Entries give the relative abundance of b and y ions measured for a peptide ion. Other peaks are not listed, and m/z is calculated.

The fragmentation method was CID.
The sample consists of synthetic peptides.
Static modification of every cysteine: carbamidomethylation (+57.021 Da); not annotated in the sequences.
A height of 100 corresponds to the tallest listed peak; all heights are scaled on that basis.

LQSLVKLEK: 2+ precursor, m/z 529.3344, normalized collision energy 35
242.150 20 b2
276.155 2 y2
329.182 5 b3
389.239 5 y3
408.763 5 y7^2+
442.266 2 b4
456.282 1 b8^2+
472.792 8 y8^2+
517.334 9 y4
541.334 2 b5
616.403 11 y5
669.429 1 b6
729.487 12 y6
782.513 4 b7
816.519 100 y7
911.556 11 b8
944.578 2 y8

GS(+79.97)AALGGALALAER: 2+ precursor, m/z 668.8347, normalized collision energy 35
296.064 1 b3
304.162 12 y2
367.101 6 b4
375.199 36 y3
480.185 3 b5
485.788 3 y10^2+
488.283 35 y4
521.306 1 y11^2+
556.825 3 y12^2+
559.320 39 y5
594.228 1 b7
640.324 23 y13^2+
672.404 6 y6
743.441 10 y7
778.349 2 b9
800.462 29 y8
849.387 2 b10
857.484 100 y9
962.471 4 b11
970.568 28 y10
1033.508 2 b12
1041.605 4 y11
1162.550 3 b13

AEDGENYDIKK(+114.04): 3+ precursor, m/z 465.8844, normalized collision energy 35
201.087 14 b2
261.156 3 y1
309.184 1 y4^2+
316.114 3 b3
373.135 1 b4
389.251 5 y2
390.716 5 y5^2+
502.178 7 b5
512.259 1 y7^2+
540.770 8 y8^2+
598.283 100 y9^2+
616.221 4 b6
617.362 11 y4
662.804 1 y10^2+
780.425 2 y5
894.468 3 y6